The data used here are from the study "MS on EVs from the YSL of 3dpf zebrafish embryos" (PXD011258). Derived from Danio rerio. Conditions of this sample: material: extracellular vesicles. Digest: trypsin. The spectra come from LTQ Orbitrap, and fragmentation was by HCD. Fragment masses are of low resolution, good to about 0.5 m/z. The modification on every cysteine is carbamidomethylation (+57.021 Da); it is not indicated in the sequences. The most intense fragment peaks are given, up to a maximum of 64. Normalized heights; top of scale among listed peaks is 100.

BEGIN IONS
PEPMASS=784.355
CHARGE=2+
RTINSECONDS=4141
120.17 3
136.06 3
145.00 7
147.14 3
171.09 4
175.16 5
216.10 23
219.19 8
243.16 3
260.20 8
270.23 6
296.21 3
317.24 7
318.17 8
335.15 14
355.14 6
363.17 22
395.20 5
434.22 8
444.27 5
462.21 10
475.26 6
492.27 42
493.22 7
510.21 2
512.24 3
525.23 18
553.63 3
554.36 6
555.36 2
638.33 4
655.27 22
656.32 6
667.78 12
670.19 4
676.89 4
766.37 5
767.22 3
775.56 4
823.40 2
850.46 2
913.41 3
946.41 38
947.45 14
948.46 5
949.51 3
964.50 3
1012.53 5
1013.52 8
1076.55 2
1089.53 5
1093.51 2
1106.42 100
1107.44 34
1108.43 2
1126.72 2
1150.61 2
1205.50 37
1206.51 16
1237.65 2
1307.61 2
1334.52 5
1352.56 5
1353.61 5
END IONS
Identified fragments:
| m/z | ion |
|---|---|
| 175.16 | y1 +R |
| 395.20 | y3 +GY |
| 492.27 | y4 +P |
| 655.27 | y5 +Y |
| 946.41 | y7 +YQ |
| 1106.42 | y8 +C |
| 553.63 | y8^2 |
| 1205.50 | y9 +V |
| 1352.56 | y10 +F |
| 676.89 | y10^2 |
| 145.00 | b2 +SG |
| 216.10 | b3 +A |
| 363.17 | b4 +F |
| 462.21 | b5 +V |
| 913.41 | b8 +CYQ |
| 1076.55 | b9 +Y |
| 475.26 | y4-NH3 |
| 638.33 | y5-NH3 |
| 766.37 | y6-NH3 |
| 444.27 | b5-H2O |
| 335.15 | a4 |
| 434.22 | a5 |
| 120.17 | immonium F |
| 136.06 | immonium Y |
| 493.22 | y4 iso1 |
| 656.32 | y5 iso1 |
| 947.45 | y7 iso1 |
| 1107.44 | y8 iso1 |
| 1206.51 | y9 iso1 |
| 1353.61 | y10 iso1 |
Interpretation: SGAFVCYQYPGYR
Confidence: near certain, 99%
Other possibilities: none found
Chemical formula: C72H98N18O20S
Calculated mass: 1566.6925 Da
Intensity explained: 74%
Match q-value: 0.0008
From protein: Crystallin, beta A1b (cryba1b, Q6DGY4)
Residues: 148-160
Precursor neutral mass: 1566.695 Da